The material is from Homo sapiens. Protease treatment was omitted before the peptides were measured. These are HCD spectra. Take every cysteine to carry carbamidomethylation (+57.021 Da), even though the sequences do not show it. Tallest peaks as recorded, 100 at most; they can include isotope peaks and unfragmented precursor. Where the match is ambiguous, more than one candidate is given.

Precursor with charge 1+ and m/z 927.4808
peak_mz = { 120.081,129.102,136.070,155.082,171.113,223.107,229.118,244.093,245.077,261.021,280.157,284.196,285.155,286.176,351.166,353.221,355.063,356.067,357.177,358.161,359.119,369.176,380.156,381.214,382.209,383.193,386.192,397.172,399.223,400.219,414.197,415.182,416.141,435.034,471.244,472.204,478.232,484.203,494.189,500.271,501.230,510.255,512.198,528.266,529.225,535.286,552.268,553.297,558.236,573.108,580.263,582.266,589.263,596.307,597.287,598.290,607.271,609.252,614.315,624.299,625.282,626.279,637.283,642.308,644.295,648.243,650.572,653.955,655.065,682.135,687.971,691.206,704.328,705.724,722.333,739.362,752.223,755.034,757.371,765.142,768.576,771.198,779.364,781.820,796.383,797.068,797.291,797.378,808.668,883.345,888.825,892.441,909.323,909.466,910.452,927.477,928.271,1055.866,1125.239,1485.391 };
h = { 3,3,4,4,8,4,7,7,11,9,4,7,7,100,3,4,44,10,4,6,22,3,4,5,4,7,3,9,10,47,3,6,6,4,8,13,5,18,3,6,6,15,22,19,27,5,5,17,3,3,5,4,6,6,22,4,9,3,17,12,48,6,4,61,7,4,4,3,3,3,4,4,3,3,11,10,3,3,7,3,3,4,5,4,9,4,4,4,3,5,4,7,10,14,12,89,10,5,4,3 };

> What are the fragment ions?
286.176 (y3 +PGL), 400.219 (y4 +N), 757.371 (y7 +IDE), 171.113 (b2 +GL), 284.196 (b3 +I), 399.223 (b4 +D), 528.266 (b5 +E), 642.308 (b6 +N), 739.362 (b7 +P), 796.383 (b8 +G), 382.209 (y4-H2O), 383.193 (y4-NH3), 381.214 (b4-H2O), 510.255 (b5-H2O), 624.299 (b6-H2O), 625.282 (b6-NH3), 722.333 (b7-NH3), 779.364 (b8-NH3), 500.271 (a5), 614.315 (a6), 909.466 (p-H2O), 910.452 (p-NH3), 927.477 (p), 155.082 (int(PG)), 229.118 (int(ID)), 244.093 (int(EN)), 245.077 (int(DE)), 358.161 (int(IDE)), 359.119 (int(DEN)), 471.244 (int(LIDE)), 472.204 (int(IDEN))

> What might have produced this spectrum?
GLIDENPGL
Est. probability: 99%

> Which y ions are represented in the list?
y3, y4 and y7.